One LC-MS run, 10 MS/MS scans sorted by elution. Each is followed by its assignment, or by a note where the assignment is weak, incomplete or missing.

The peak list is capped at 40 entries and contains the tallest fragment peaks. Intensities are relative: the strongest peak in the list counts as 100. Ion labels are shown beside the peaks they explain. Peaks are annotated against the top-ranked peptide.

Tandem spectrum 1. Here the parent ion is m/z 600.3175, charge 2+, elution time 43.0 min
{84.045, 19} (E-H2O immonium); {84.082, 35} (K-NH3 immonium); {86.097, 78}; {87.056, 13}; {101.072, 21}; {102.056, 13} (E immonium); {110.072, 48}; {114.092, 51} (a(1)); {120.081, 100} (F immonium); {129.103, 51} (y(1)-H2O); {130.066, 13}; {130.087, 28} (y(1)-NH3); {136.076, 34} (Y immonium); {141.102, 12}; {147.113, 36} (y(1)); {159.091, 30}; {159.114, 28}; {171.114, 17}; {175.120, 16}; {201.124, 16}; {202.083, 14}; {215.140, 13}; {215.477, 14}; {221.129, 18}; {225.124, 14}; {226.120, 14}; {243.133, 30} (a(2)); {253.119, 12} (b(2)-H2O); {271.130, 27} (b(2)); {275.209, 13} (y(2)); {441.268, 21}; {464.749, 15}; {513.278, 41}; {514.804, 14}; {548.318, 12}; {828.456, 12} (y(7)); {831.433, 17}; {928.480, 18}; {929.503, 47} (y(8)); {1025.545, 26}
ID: (+42.01)-VETFSGVYKK, 40%

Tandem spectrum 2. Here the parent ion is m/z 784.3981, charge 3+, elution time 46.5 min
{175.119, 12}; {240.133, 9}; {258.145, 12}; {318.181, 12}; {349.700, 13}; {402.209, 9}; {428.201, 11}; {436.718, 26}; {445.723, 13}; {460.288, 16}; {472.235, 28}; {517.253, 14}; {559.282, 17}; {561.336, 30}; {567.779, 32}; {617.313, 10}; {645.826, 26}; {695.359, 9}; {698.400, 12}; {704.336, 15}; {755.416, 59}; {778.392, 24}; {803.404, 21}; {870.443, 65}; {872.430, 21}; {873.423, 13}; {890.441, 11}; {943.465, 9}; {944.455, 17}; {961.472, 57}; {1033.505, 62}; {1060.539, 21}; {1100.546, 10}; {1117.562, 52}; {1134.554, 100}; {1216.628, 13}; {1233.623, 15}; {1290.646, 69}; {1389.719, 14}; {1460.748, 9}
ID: no peptide assigned

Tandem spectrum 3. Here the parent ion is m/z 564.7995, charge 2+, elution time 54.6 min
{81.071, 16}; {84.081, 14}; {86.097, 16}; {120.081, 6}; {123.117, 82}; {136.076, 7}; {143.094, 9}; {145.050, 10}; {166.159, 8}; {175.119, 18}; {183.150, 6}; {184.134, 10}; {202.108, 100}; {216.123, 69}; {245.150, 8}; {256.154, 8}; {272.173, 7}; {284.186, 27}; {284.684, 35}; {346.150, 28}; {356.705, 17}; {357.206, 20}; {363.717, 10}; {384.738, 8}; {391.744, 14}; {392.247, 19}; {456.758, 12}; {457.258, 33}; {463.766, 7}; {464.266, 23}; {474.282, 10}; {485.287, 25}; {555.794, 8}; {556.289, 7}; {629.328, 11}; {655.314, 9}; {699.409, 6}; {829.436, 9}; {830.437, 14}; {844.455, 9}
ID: unknown

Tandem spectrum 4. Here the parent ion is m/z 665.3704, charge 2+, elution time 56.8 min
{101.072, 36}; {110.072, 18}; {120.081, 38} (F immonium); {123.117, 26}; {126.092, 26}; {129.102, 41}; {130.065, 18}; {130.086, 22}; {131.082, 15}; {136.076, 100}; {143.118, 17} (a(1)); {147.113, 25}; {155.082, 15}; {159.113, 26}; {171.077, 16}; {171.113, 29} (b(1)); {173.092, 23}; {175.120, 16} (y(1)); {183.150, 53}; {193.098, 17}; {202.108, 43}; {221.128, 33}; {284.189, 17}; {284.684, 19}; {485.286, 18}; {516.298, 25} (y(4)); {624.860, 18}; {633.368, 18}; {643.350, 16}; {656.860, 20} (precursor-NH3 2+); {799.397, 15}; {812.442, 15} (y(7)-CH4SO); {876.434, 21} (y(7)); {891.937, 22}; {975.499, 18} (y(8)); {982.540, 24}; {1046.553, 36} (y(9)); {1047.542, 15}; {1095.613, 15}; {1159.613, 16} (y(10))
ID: (+42.01)-KLAVNM(+15.99)VPFPR, 65%

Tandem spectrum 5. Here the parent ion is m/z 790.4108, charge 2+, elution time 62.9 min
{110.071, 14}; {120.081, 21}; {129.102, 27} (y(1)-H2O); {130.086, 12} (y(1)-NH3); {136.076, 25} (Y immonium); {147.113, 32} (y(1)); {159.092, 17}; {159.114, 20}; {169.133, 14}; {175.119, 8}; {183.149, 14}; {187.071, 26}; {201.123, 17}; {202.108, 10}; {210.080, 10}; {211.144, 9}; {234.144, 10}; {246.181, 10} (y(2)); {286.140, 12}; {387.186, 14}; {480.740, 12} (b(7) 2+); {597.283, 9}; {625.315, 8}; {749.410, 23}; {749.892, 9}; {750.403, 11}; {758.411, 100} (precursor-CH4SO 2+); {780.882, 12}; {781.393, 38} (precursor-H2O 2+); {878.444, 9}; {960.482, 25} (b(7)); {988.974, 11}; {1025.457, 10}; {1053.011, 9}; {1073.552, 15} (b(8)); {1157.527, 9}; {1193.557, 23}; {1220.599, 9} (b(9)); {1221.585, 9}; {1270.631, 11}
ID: (+42.01)-LLRDYQELM(+15.99)NVK, 30%

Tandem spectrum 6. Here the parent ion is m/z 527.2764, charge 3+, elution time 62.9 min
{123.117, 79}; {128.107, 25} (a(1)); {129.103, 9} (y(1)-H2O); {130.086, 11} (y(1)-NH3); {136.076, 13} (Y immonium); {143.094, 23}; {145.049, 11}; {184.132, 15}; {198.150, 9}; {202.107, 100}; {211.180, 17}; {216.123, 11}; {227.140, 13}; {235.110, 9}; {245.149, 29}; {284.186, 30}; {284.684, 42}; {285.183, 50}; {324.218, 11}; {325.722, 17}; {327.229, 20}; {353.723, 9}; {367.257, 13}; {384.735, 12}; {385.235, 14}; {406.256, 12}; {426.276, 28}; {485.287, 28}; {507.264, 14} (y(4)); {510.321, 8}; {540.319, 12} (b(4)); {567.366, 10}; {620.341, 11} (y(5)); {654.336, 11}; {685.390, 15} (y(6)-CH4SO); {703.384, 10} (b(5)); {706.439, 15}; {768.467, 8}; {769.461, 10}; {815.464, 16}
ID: (+42.01)-LLRDYQELM(+15.99)NVK, 35%

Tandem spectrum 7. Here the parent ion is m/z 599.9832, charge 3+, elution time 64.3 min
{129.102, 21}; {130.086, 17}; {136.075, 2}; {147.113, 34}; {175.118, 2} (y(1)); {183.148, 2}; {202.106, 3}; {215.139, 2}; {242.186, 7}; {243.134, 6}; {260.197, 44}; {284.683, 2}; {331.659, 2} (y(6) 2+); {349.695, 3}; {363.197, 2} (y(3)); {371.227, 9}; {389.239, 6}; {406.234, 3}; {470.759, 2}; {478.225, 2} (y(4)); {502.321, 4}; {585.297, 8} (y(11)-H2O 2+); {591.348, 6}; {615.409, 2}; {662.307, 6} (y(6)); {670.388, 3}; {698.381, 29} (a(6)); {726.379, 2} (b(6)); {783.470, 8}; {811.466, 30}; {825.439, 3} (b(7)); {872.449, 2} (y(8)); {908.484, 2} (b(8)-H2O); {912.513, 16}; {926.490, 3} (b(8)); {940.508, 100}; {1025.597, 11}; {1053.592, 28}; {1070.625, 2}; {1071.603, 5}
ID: (+42.01)-IGRIEDVTPIPSDSTR, 30%

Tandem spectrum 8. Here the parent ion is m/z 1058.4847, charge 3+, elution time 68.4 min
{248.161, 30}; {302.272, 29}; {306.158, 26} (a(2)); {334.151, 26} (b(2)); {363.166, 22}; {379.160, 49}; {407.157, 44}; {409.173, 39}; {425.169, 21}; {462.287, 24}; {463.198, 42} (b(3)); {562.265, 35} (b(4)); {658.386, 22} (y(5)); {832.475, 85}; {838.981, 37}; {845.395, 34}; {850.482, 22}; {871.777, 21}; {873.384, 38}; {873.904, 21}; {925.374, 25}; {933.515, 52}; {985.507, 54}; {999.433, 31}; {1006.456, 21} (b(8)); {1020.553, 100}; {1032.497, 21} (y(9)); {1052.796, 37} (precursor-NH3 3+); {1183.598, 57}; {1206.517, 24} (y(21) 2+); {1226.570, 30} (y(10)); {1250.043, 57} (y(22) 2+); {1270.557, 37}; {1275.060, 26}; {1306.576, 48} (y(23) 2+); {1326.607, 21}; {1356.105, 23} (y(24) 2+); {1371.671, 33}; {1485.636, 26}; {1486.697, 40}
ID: FWEVISDEHGIDPTGTYH(+57.02)GDSDLQLER, 15%; or FWEVISDEHGIDPTGTYHGD(+57.02)SDLQLER, 5%; or FWEVISDEHGIDPTGTYHGDSD(+57.02)LQLER, 5%
Localization is not certain.

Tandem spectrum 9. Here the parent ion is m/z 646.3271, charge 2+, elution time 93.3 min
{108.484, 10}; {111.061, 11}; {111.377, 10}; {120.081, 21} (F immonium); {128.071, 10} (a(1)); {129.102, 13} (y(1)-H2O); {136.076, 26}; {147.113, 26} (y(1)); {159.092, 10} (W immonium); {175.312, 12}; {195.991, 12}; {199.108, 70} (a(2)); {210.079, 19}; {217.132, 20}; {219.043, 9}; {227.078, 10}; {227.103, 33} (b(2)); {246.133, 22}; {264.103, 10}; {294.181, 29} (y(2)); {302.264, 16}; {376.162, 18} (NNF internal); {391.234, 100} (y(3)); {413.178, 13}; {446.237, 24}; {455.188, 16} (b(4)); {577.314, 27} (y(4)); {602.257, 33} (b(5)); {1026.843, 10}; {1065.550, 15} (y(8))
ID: (+26.02)-EANNFLWPFK, 90%
Explained intensity: 64%
Source protein: Large ribosomal subunit protein uL30 (Rpl7, P14148)
Species: Mus musculus

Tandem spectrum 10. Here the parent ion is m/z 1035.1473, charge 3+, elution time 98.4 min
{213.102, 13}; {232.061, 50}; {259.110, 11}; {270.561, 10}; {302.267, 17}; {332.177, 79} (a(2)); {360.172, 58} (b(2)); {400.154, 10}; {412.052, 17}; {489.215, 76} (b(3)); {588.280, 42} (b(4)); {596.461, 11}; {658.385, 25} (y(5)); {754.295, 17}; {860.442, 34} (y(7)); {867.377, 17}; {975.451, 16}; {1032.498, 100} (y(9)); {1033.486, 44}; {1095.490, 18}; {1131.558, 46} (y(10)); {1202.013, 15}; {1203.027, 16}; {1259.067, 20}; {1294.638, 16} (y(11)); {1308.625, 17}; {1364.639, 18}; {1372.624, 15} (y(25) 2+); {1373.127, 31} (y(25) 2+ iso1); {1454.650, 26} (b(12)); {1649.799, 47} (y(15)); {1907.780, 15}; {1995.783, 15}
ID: (+26.02)-FWEVISDEHGIDPSGNYVGDSDLQLER, 40%

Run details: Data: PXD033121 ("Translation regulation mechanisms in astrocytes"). organism=Mus musculus. Digestion: trypsin. Fragmentation: HCD; instrument: Q Exactive HF.